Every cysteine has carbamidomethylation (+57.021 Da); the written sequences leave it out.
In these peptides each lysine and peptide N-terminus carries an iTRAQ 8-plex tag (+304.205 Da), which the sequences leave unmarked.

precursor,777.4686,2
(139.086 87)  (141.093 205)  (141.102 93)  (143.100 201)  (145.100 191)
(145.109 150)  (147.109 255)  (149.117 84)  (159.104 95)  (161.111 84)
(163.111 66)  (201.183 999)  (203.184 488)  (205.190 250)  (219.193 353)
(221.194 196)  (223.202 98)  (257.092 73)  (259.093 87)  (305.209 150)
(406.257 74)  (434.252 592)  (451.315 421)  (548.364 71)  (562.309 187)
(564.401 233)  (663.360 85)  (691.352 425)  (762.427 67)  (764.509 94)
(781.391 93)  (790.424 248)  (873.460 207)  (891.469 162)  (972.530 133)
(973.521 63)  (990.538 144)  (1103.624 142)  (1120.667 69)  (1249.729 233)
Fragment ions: 451.315 (y1 +K) | 564.401 (y2 +L) | 764.509 (y4 +TV) | 1120.667 (y7 +QEV) | 434.252 (b1 +E) | 562.309 (b2 +Q) | 691.352 (b3 +E) | 790.424 (b4 +V) | 891.469 (b5 +T) | 990.538 (b6 +V) | 1103.624 (b7 +L) | 873.460 (b5-18) | 972.530 (b6-18) | 973.521 (b6-17) | 406.257 (a1) | 663.360 (a3) | 762.427 (a4) | 305.209 (tag ion)
Putative peptide: EQEVTVLK
Match confidence: firm
Elemental formula: C55[13C]14H120N16[15N]2O21
Theoretical neutral mass: 1552.9286 Da
Precursor mass error: -3.8 ppm
Intensity explained: 44%
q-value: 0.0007
Taxon: Homo sapiens
Precursor neutral mass: 1552.923 Da
Stretches of unproven order: none

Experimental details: Taxonomy: Homo sapiens. Recorded for this sample: material: uterosacral ligament connective tissue. Proteins were cut into peptides with trypsin. The instrument in this experiment was Q Exactive.